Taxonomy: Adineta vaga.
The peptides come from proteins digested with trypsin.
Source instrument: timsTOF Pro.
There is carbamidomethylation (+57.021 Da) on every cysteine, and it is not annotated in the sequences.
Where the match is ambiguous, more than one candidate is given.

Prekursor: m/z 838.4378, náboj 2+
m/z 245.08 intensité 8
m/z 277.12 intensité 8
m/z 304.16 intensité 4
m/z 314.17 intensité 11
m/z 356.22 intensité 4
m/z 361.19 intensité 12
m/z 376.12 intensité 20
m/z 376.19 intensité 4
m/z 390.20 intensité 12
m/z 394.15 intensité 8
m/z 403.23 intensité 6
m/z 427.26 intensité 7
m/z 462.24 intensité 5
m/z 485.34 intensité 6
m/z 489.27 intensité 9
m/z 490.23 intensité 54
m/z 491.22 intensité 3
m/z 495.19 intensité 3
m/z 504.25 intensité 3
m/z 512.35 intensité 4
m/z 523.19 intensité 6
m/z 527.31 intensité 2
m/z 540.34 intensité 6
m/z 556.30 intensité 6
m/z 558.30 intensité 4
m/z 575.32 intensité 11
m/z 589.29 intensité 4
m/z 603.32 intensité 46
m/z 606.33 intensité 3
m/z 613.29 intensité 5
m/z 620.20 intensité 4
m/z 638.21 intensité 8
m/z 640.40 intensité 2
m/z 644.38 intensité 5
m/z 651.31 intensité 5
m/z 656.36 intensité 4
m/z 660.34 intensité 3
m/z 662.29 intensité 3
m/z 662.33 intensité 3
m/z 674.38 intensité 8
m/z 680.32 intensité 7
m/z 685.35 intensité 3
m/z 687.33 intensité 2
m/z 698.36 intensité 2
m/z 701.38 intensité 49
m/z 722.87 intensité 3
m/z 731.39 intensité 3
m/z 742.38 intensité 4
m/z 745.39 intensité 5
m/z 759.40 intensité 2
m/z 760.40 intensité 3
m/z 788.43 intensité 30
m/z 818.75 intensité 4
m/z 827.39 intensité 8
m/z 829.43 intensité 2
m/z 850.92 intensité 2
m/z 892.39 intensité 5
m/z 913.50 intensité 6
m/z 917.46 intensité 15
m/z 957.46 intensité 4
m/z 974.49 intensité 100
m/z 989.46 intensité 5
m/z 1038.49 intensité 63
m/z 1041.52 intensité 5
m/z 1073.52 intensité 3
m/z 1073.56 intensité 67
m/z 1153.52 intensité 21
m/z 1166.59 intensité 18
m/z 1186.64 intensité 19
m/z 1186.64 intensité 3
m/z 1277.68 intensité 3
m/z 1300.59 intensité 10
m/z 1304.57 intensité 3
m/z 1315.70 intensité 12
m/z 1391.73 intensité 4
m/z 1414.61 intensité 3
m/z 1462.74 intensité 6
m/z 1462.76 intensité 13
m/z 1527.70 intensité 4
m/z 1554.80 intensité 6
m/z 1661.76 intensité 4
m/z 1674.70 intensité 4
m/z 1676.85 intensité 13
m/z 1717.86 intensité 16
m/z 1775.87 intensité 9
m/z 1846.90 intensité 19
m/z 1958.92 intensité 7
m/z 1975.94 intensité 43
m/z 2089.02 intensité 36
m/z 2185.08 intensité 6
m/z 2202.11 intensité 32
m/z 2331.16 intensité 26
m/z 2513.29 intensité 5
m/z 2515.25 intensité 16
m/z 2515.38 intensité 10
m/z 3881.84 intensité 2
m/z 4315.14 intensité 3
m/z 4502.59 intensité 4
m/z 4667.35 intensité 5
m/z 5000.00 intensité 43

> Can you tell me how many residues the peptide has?
It contains 15 residues.

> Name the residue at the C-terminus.
R, arginine.

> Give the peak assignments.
{"304.16": "y2", "361.19": "b3", "376.19": "VFE internal", "390.20": "FEI internal", "403.23": "y3", "462.24": "a4", "489.27": "VFEI internal", "490.23": "b4", "575.32": "a5", "603.32": "b5", "644.38": "y5", "685.35": "b6-NH3", "701.38": "y6", "722.87": "y13-H2O 2+", "742.38": "b7-NH3", "759.40": "b7", "788.43": "y7", "829.43": "precursor-H2O 2+", "917.46": "y8", "957.46": "b9-H2O", "974.49": "y9", "1073.56": "y10", "1186.64": "y11", "1315.70": "y12", "1462.76": "y13"}

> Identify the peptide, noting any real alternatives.
NVFEIVGESGQIVER
Certainty: high, 99%

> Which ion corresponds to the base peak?
At m/z 974.49: y9, corresponding to the last 9 residues (GESGQIVER), charge 1+.